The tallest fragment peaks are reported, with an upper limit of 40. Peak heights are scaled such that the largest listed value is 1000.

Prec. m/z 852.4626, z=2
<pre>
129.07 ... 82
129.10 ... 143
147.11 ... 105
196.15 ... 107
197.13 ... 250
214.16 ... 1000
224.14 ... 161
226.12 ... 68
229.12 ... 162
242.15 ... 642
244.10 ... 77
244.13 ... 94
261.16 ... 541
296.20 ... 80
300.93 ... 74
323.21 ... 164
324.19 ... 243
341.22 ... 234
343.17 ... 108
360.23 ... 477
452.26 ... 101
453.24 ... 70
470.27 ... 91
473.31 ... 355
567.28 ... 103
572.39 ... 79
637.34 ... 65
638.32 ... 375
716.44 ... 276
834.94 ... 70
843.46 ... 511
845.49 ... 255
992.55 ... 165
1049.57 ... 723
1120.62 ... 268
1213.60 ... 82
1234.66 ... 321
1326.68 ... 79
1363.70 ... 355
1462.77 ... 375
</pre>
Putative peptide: QIVENAGFEGSVIVNK
Confidence in the match: very high
Modified residues: none | Theoretical neutral mass: 1702.8890 Da | Share of listed intensity explained: 93% | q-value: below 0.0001
Marked peaks:
mz,ion
129.07,int AG
129.10,y1-H2O
147.11,y1
214.16,a2
224.14,b2-H2O
229.12,int VE
242.15,b2
244.10,int EN
244.13,y2-NH3
261.16,y2
323.21,b3-H2O
324.19,b3-NH3
341.22,b3
343.17,int VEN
360.23,y3
452.26,b4-H2O
453.24,b4-NH3
470.27,b4
473.31,y4
567.28,b5-NH3
572.39,y5
637.34,b6-H2O
638.32,b6-NH3
716.44,y7
843.46,prec-H2O++
845.49,y8
992.55,y9
1049.57,y10
1120.62,y11
1213.60,b12-H2O
1234.66,y12
1326.68,b13-H2O
1363.70,y13
1462.77,y14

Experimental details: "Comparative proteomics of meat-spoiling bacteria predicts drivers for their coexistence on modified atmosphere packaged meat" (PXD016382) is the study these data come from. Experimental condition: material: bacterial cells; medium: meat simulation medium; time: exponential growth phase. The digest was prepared with trypsin. Data were collected with HCD fragmentation on Q Exactive HF-X.